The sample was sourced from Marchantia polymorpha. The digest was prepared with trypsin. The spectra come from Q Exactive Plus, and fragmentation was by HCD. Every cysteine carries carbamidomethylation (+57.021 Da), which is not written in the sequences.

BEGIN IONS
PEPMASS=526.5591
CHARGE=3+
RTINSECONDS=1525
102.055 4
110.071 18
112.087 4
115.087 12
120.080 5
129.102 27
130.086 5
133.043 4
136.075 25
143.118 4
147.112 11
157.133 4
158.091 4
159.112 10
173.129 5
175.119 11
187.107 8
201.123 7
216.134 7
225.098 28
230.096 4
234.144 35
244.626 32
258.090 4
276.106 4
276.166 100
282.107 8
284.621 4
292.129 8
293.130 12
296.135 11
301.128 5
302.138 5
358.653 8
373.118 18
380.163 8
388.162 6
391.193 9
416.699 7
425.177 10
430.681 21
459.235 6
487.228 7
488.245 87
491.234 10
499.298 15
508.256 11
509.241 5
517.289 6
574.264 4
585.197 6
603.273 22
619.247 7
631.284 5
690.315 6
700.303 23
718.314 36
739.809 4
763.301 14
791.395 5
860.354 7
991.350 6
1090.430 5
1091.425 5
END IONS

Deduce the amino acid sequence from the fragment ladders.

Neutral mass 1576.655 Da (precursor m/z 526.5591, 3+).

y series from the C-terminal end, starting value H2O + H+ (19.018):
y1 175.119: +156.101 = R
y2 276.166: +101.047 = T
y3 391.193: +115.027 = D
y4 488.245: +97.052 = P
y5 603.273: +115.028 = D
y6 763.301: +160.028 = C(+57.02)
y7 860.354: +97.053 = P
y ion 1091.425: +231.071 = perhaps A + C(+57.02) (order unknown)
Delta (MH+ - last y): 486.24 = an unassigned stretch

b ladder from the N-terminus, baseline proton = 1.007:
b2 187.107: +186.100 = perhaps S + V (order unknown)
b4 487.228: +300.121 = perhaps H + Y, or N + W (order unknown)
b5 574.264: +87.036 = S
b6 631.284: +57.020 = G
b7 718.314: +87.030 = S
b ion 1090.430: +372.116 = an unassigned stretch

The steps fix [186.100 Da][300.121 Da]SGSPCDPDTR, where a mass stands for residues that they leave open.

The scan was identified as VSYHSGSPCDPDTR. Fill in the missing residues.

Gap 186.100 -> VS (186.100)
Gap 300.121 -> YH (300.122)
Peptide mass: 1576.658 Da (calculated).

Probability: 0.99
Assigned peaks: y1+ +R = 175.12, y2+ +T = 276.17, y3+ +D = 391.19, y4+ +P = 488.25, y4++ = 244.63, y5+ +D = 603.27, y5++ = 302.14, y6+ +C = 763.30, y7+ +P = 860.35, y7++ = 430.68, y10+ +SGS = 1091.43, y13++ +SYH = 739.81, b2+ +VS = 187.11, b4+ +YH = 487.23, b5+ +S = 574.26, b6+ +G = 631.28, b7+ +S = 718.31, b10+ +PCD = 1090.43, y1-NH3+ = 158.09, y5-H2O++ = 293.13, b7-H2O+ = 700.30, a2+ = 159.11, a4+ = 459.24, a7+ = 690.32, int HS = 225.10, int PC-CO = 230.10, int PC = 258.09, int YH = 301.13, int PCD = 373.12, int SYH = 388.16, int PCDPD = 585.20, immonium H = 110.07, immonium R-NH3 = 112.09, immonium C(cam) = 133.04, immonium Y = 136.08